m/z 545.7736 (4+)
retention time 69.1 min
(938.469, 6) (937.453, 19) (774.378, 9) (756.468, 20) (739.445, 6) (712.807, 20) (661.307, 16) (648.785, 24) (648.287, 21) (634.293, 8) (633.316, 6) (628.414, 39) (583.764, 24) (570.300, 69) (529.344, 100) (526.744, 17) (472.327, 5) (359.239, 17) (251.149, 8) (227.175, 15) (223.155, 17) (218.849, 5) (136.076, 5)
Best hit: HIDSAHLYN[Deamidated]NEEQVGLAIR
Posterior probability: 80%
Alternatives: HIDSAHLYNN[Deamidated]EEQVGLAIR, 15%
The fragments leave the site open.
Measured neutral mass: 2179.065 Da
Annotation for the first candidate: y(5) = 529.344, y(6) = 628.414, b(10)^2+ = 583.764, b(11)^2+ isotope = 648.785, b(11)^2+ = 648.287, y(7) = 756.468, b(12)^2+ = 712.807, b(8) = 937.453, a(2) = 223.155, y(3) = 359.239, b(9)^2+ = 526.744, b(6) = 661.307, b(7) = 774.378, b(2) = 251.149, y(7)-NH3 = 739.445, y(4) = 472.327, imm. Y = 136.076

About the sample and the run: This sample is of Homo sapiens origin. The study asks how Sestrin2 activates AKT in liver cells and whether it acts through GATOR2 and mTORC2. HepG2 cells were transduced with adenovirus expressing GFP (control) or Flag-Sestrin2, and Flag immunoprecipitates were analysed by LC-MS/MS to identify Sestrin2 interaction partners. enzyme=trypsin. Note that the data were acquired on Orbitrap Fusion with HCD fragmentation.